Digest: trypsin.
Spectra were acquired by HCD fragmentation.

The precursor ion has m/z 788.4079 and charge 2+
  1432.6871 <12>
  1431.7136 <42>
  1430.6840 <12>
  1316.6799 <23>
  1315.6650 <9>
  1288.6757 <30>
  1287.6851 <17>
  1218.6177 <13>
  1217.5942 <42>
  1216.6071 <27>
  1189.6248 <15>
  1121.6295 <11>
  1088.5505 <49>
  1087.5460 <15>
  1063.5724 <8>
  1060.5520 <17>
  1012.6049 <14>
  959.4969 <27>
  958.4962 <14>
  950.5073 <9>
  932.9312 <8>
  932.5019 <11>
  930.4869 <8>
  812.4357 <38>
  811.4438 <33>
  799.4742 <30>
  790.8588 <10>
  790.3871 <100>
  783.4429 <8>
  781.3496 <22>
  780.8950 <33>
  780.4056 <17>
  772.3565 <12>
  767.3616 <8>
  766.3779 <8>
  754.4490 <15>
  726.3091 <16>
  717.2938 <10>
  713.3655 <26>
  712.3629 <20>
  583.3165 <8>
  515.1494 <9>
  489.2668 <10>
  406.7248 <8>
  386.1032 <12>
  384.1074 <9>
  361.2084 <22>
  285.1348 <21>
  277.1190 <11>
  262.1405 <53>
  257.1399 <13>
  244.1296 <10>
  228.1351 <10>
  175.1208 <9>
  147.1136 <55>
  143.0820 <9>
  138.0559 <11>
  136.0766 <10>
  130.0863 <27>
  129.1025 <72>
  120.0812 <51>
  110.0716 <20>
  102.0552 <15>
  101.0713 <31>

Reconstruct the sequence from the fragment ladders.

The precursor, m/z 788.4079 with charge state 2+, has neutral mass 1574.801 Da.

The y series is read from the C-terminus and starts from water plus a proton (19.018):
y1 147.1136: +128.0958 = K
y2 262.1405: +115.0269 = D
y3 361.2084: +99.0679 = V
y4 489.2668: +128.0584 = Q
From the last y ion to the whole peptide (MH+): 1086.54 = unidentified residues

b ladder as read from the N-terminus, with a proton (1.007) as the base:
b? 583.3165: +582.3092 = unidentified residues
b? 712.3629: +129.0464 = E
b? 811.4438: +99.0809 = V
b? 958.4962: +147.0524 = F
b? 1087.5460: +129.0498 = E

Reading, N- to C-terminus: [gap 582.3092]EVFEQVDK (unresolved stretches are given as masses).

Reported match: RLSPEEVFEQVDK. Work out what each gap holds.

The gap of 582.3092 is RLSPE, calculated 582.313.
Whole peptide: calculated 1574.794 Da, measured 1574.801.

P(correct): 0.99
Ion assignments:
mz,ion
147.11,y1
262.14,y2
361.21,y3
489.27,y4
583.32,b5
712.36,b6
811.44,b7
958.50,b8
1087.55,b9
129.10,y1-H2O
130.09,y1-NH3
244.13,y2-H2O
101.07,imm(Q)
102.06,imm(E)
120.08,imm(F)